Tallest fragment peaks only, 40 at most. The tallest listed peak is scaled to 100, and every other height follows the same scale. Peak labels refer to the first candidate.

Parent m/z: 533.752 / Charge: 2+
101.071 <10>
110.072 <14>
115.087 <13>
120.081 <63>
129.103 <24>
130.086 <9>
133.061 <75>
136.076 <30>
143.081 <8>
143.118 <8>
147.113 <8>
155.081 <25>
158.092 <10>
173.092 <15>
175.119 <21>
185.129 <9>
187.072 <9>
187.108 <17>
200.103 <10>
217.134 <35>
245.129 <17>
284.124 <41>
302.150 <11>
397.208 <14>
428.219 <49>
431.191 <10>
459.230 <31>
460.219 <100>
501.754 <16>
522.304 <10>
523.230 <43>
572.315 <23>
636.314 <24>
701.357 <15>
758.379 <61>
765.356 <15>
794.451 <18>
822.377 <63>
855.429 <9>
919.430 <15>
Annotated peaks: y(1) at 175.119, y(5) at 523.230, y(6) at 636.314, y(7) at 765.356, y(8) at 822.377, y(9) at 919.430, y(9)^2 at 460.219, b(2) at 245.129, b(3) at 302.150, b(4) at 431.191, y(1)-17 at 158.092, y(5)-64 at 459.230, y(6)-64 at 572.315, y(7)-64 at 701.357, y(8)-64 at 758.379, y(9)-64 at 855.429, y(9)-64^2 at 428.219, a(2) at 217.134, prec-64^2 at 501.754, internal PG at 155.081, internal GE at 187.072, internal PGE at 284.124, internal PGEI at 397.208, imm(F) at 120.081
Putative peptide: FPGEISGGM[+15.9949]R (high)
Molecular formula: C45H71N13O15S | Calculated mass: 1065.4913 Da | Matched intensity: 72% | Backbone bonds with an ion: 6 of 9 | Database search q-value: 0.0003 | From protein: Probable ribonucleotide transport ATP-binding protein mkl (mkl, P9WQL5) | Organism: Mycobacterium tuberculosis | Neutral mass: 1065.489 Da | Residues the ladder does not order: S6-M9

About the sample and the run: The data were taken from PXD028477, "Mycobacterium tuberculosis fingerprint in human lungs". The study covers Homo sapiens and Mycobacterium tuberculosis H37Rv. Sample details: material: exhaled breath condensate; extract: total protein, trypsin digest. Cleavage enzyme: trypsin. Acquisition was done on Q Exactive HF-X.